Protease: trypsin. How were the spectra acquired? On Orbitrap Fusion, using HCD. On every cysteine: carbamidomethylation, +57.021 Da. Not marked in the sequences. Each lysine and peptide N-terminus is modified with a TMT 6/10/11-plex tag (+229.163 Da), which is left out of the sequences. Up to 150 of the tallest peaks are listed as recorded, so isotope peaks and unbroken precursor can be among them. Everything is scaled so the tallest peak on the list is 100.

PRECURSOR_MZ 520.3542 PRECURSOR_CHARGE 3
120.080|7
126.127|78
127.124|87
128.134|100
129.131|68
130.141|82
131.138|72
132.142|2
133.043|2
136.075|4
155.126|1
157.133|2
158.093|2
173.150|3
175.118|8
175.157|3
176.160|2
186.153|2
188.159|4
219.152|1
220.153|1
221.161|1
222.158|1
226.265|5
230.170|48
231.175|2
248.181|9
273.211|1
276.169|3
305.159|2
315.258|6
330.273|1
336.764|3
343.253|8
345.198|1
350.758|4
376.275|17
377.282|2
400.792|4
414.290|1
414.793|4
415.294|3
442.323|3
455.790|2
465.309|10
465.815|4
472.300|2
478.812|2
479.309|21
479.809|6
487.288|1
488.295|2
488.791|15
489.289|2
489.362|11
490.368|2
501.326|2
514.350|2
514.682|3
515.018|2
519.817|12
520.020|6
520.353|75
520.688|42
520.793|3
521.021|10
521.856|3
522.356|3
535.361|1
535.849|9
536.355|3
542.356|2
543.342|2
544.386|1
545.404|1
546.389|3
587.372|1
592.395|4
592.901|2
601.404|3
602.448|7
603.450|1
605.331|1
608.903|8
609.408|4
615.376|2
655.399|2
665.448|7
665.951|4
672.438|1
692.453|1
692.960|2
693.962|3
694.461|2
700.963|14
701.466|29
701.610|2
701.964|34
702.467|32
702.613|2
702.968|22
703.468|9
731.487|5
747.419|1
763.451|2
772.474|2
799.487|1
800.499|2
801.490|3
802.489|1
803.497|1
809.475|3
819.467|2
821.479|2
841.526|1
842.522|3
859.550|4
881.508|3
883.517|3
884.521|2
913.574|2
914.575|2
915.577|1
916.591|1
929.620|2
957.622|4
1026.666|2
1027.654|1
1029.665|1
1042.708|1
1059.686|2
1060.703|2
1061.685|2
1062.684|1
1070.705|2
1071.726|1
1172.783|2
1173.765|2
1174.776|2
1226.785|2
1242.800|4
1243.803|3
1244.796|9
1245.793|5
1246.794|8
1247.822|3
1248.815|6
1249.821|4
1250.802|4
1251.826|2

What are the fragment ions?
376.28 is y1 +K; 489.36 is y2 +I; 602.45 is y3 +I; 731.49 is y4 +E; 859.55 is y5 +Q; 608.90 is y6 2+ +K; 343.25 is b1 +I; 350.76 is b2 2+ +K; 414.79 is b3 2+ +Q; 957.62 is b4 +E; 479.31 is b4 2+; 1070.71 is b5 +I; 535.85 is b5 2+; 592.40 is b6 2+ +I; 841.53 is y5-H2O; 842.52 is y5-NH3; 315.26 is a1; 929.62 is a4; 1042.71 is a5; 514.35 is precursor-H2O 3+; 514.68 is precursor-NH3 3+; 520.35 is precursor 3+; 230.17 is cleaved tag; 126.13 is tag reporter; 127.12 is tag reporter; 128.13 is tag reporter; 129.13 is tag reporter; 130.14 is tag reporter; 131.14 is tag reporter; 132.14 is tag reporter isotope; 231.18 is cleaved tag isotope; 415.29 is b3 2+ isotope; 479.81 is b4 2+ isotope; 490.37 is y2 isotope; 515.02 is precursor-NH3 3+ isotope; 520.69 is precursor 3+ isotope; 521.02 is precursor 3+ 2nd isotope; 536.36 is b5 2+ isotope; 592.90 is b6 2+ isotope; 603.45 is y3 isotope; 609.41 is y6 2+ isotope

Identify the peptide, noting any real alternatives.
IKQEIIK
Match probability: 0.99

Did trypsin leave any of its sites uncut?
Total missed: 1 (after K2).

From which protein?
Vacuolar protein sorting-associated protein 53 homolog (VPS53, Q5VIR6), residues 252 to 258.